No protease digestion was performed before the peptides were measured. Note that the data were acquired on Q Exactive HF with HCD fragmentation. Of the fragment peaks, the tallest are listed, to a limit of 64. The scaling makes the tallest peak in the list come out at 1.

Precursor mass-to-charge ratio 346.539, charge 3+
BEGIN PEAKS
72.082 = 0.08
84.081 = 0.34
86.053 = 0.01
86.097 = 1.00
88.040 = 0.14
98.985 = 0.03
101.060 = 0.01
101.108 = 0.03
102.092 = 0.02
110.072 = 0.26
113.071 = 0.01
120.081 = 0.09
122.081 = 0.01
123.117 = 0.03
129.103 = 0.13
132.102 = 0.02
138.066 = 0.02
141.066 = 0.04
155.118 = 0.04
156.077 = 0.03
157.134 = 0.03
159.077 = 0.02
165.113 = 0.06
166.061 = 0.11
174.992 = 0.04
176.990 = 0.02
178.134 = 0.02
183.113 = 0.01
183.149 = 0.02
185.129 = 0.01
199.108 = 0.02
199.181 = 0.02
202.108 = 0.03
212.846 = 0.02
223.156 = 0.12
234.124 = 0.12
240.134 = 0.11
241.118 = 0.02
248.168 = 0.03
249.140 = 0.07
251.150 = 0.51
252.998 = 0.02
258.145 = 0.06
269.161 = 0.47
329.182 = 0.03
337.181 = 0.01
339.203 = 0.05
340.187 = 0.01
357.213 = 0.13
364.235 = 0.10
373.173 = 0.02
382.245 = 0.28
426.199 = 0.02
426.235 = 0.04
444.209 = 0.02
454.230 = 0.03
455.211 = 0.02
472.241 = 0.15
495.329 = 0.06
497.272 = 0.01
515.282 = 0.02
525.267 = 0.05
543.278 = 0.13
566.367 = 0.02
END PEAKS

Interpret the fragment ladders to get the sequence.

The precursor's neutral mass is 1036.595 Da, given m/z 346.539 and charge 3+.

y series, read from the C-terminus, starting from water plus a proton (19.018):
y1 132.102: +113.084 = L/I
y2 269.161: +137.059 = H
y3 382.245: +113.084 = L/I
y4 495.329: +113.084 = L/I
y5 566.367: +71.038 = A
Step from the last y ion to MH+: 471.24 = an unread stretch

b series read N-terminus first; origin at a proton (1.007):
b2 258.145: +257.138 = a gap, perhaps E + K, or R + T
b3 357.213: +99.068 = V
b4 472.241: +115.028 = D
b5 543.278: +71.037 = A

The steps fix <257.138>VDALLHL, where a mass stands for residues that they leave open. Mass does not tell L from I, so L stands for either.

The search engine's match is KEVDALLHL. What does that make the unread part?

The gap of 257.138 is KE, calculated 257.138.
Calculated mass 1036.592 Da; observed 1036.595 Da.

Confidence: confident, 99%
What each peak is: 72.082 is imm(V), 84.081 is imm(K-NH3), 86.097 is imm(L/I), 88.040 is imm(D), 101.108 is a(1), 110.072 is imm(H), 132.102 is y(1), 157.134 is AL-CO internal, 185.129 is AL internal, 240.134 is b(2)-H2O, 241.118 is b(2)-NH3, 248.168 is y(4)²⁺, 251.150 is y(2)-H2O, 258.145 is b(2), 269.161 is y(2), 339.203 is b(3)-H2O, 340.187 is b(3)-NH3, 357.213 is b(3), 364.235 is y(3)-H2O, 382.245 is y(3), 454.230 is b(4)-H2O, 455.211 is b(4)-NH3, 472.241 is b(4), 495.329 is y(4), 515.282 is a(5), 525.267 is b(5)-H2O, 543.278 is b(5), 566.367 is y(5)